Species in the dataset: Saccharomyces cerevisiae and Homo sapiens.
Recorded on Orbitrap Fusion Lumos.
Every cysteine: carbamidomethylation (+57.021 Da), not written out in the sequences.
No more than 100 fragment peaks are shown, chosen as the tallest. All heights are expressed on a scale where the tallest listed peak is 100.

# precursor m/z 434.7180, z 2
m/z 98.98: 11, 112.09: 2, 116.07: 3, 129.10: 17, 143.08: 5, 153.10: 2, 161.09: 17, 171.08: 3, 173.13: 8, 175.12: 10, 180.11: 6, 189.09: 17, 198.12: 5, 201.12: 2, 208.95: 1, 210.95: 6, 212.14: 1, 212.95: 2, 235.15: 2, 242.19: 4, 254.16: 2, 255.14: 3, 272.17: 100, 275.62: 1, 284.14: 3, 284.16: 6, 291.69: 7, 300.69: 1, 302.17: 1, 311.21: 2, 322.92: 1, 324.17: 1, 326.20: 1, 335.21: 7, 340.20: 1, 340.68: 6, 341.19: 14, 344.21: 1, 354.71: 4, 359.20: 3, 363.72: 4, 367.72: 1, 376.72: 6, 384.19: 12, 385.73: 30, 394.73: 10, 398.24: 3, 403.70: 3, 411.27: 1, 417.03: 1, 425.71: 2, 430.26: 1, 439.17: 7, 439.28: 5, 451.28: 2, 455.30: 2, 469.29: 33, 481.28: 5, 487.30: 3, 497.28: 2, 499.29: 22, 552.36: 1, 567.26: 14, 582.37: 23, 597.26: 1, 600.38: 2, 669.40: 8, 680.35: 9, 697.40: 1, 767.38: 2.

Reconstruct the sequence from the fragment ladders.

With m/z 434.7180 and charge 2+, the precursor has a neutral mass of 867.421 Da.

y series | from C-terminus | start H2O + H+ (19.018):
y1 175.12: +156.10 = R
y2 272.17: +97.05 = P
y3 439.17: +167.00 = S(+79.97)
y4 567.26: +128.09 = K
y5 680.35: +113.09 = L/I
y6 767.38: +87.03 = S
What is left from the last y ion to MH+: 101.05 = T

b series from the N-terminal end, starting value H+ (1.007):
b2 189.09: +188.08 = a gap that fits S + T (order open)
b3 302.17: +113.08 = L/I
b4 430.26: +128.09 = K
b5 597.26: +167.00 = S(+79.97)
Gap between the last b ion and the whole peptide (MH+, less water): 253.16 = a gap that fits P + R (order open)

With a calculated mass of 867.422 Da, TSIKS(ph)PR is the matched peptide. The mass differences alone cannot distinguish L from I.

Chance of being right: 0.99
Assignments: 112.09 R-NH3 immonium, 161.09 a2, 171.08 b2-H2O, 173.13 internal SI-CO, 175.12 y1, 189.09 b2, 201.12 internal SI, 235.15 y4-H3PO4 2+, 242.19 internal IK, 254.16 y2-H2O, 255.14 y2-NH3, 272.17 y2, 275.62 y4-NH3 2+, 284.14 y4 2+, 284.16 b3-H2O, 291.69 y5-H3PO4 2+, 302.17 b3, 335.21 y6-H3PO4 2+, 340.68 y5 2+, 341.19 y3-H3PO4, 384.19 y6 2+, 385.73 parent-H3PO4 2+, 425.71 parent-H2O 2+, 430.26 b4, 439.17 y3, 469.29 y4-H3PO4, 499.29 b5-H3PO4, 567.26 y4, 582.37 y5-H3PO4, 597.26 b5, 669.40 y6-H3PO4, 680.35 y5, 767.38 y6